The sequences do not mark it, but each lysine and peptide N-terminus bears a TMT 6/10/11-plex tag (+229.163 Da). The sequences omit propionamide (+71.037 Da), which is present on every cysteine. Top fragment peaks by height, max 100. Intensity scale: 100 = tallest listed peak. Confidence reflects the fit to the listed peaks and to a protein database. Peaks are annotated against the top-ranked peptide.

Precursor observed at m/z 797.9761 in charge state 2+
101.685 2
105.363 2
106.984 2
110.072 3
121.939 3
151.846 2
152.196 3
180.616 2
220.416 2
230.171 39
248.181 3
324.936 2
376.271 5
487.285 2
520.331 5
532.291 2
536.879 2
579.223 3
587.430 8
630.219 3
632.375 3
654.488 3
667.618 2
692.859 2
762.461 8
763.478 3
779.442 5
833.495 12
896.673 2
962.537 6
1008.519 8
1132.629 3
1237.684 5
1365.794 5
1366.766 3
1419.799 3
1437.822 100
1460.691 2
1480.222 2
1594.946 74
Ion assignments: precursor (1594.946); whole tag (230.171); b3 (833.495); b1 (587.430); y5 (762.461); y7 (1008.519); b4 (962.537); y3 (520.331); y1 (376.271); b6 (1132.629)
Match: KMDELGSK
Estimated confidence: very high
Lower-ranked matches: none
Mods: only the fixed ones | Precursor mass error: +0.5 ppm | Source protein: Claudin-11 (Cldn11, Q60771) | Location: 43-50 | Species: Mus musculus

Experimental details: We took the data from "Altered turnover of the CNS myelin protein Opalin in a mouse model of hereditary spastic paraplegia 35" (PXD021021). The sample originates from Mus musculus. Sample conditions: material: brain myelin; mixed conditions: wild type and FA2H knockout at 6, 13 and 17 months. Enzyme used for proteolysis: trypsin. The instrument used was LTQ Orbitrap Velos. These are deconvoluted peaks, so an ion of higher charge, the precursor included, can appear at its 1+ m/z.